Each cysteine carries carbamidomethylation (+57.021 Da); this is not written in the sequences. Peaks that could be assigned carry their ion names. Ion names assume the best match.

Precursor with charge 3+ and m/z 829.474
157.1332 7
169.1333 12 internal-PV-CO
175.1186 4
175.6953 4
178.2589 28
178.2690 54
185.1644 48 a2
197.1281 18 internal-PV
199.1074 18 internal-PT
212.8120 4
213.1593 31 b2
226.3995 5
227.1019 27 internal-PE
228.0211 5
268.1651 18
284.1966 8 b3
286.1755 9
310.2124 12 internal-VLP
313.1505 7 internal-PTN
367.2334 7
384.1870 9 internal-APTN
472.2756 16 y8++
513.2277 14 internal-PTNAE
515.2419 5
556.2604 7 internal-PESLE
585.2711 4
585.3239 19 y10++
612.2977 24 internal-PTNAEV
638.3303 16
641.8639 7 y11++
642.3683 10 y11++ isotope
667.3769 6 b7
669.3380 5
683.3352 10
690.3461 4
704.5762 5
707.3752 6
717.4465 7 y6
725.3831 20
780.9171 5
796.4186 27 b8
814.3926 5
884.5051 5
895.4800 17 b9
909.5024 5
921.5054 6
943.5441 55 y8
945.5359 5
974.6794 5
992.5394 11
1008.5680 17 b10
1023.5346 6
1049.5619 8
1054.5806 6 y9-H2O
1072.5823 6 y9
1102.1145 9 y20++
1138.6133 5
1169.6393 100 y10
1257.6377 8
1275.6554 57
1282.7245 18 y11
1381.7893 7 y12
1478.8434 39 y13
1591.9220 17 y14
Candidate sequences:
  VIAPTNAEVLPVLPEPESLELKK | 99%
Modified residues: none
Formula: C114H192N26O35
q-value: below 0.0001
Protein: MAP kinase-activating death domain protein (MADD, A0A2I3M899)
Position in protein: 404-426
Likely co-fragmented peptide: ALTVPELTQQVFDAK (2+), giving b3 286.18, y6 707.38, y9 1049.56, y11 1275.66

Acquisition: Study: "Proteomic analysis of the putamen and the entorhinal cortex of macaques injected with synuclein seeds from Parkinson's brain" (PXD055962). Conditions of this sample: organism: Papio (baboon). Peptides were produced with trypsin as the protease. These are HCD spectra acquired on Orbitrap Fusion Lumos.